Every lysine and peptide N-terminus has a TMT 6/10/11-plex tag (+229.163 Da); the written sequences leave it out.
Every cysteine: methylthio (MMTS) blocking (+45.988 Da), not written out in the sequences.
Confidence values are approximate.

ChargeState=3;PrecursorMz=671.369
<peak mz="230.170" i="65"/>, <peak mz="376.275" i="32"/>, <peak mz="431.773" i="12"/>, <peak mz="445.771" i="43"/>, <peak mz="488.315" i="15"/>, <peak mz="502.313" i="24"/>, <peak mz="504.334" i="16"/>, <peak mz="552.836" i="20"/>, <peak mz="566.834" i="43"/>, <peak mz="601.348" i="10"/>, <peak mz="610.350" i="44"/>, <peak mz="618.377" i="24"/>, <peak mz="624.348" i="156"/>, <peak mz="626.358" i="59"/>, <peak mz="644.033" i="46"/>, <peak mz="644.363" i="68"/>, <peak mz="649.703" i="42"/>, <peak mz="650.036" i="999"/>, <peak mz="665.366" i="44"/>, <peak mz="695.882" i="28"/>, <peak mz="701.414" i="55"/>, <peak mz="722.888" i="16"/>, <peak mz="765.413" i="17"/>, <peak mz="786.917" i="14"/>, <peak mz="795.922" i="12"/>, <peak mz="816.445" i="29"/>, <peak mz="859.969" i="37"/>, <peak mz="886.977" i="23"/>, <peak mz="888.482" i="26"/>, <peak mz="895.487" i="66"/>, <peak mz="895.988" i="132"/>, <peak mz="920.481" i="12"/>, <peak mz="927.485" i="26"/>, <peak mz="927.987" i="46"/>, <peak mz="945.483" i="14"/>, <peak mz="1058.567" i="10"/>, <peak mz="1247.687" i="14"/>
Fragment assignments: 376.28 is y1 +K; 504.33 is y2 +Q; 618.38 is y3 +N; 765.41 is y4 +M(ox); 445.77 is b4++; 502.31 is b5++ +L; 566.83 is b6++ +E; 1247.69 is b7 +D; 624.35 is b7++; 601.35 is y3-NH3; 701.41 is y4-CH4SO; 816.45 is y5-CH4SO; 945.48 is y6-CH4SO; 1058.57 is y7-CH4SO; 650.04 is precursor-CH4SO+++; 665.37 is precursor-H2O+++; 230.17 is intact tag
Ranked matches:
* SSKELEDM(ox)NQK | very strong, 99%
Mods: oxidation on M8; Calculated mass: 2011.0864 Da; Intensity explained: 68%; Cleavages seen: 7 of 10; Source protein: Troponin I, fast skeletal muscle (Tnni2, P13412); Order taken from the database: S1-E4

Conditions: The biological source of the sample is Mus musculus. Recorded for this sample: strain: C57BL/6J; material: quadriceps muscle; extract: TiO2 phosphopeptide enrichment (acetyl-lysine flow-through); sex: female; mixed groups: young, aged, aged + Corylin, pooled reference. Cleaved with trypsin. Spectrometer: Orbitrap Fusion Lumos.